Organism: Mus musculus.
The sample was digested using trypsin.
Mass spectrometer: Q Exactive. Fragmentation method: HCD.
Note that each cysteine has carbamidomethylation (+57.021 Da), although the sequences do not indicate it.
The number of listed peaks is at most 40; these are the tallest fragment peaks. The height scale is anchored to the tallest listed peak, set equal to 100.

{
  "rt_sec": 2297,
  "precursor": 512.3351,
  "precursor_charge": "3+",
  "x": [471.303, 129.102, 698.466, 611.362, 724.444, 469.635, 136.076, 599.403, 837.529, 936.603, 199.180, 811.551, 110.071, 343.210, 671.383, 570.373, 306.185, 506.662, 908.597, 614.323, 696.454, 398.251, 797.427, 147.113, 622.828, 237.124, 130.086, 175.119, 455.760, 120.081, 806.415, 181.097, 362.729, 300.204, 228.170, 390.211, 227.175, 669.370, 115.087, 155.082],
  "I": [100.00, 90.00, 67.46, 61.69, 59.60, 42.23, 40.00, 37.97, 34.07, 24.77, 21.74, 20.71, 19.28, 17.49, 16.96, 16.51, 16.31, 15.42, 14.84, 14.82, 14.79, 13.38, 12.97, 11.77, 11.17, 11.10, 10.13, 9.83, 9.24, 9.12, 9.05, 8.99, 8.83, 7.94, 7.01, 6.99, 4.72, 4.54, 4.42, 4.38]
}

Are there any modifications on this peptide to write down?
No modifications to list.

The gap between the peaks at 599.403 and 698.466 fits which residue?
A difference of 99.063 is observed; it matches valine (V), residue mass 99.068.

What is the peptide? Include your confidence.
1. RLQVNILVKPARK - high

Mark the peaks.
* 147.113 = y(1)
* 471.303 = y(4)
* 599.403 = y(5)
* 300.204 = y(5)^2
* 698.466 = y(6)
* 811.551 = y(7)
* 398.251 = b(3)
* 611.362 = b(5)
* 306.185 = b(5)^2
* 724.444 = b(6)
* 362.729 = b(6)^2
* 837.529 = b(7)
* 936.603 = b(8)
* 129.102 = y(1)-18
* 130.086 = y(1)-17
* 696.454 = a(6)
* 506.662 = parent-17^3
* 199.180 = internal-IL-28
* 227.175 = internal-IL
* 228.170 = internal-VK

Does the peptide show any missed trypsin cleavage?
2, located after R1 and R12.

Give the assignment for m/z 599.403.
mz=599.403; ion=y(5); description=the last 5 residues (KPARK), charge 1+

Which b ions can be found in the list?
b3, b5, b6, b7 and b8.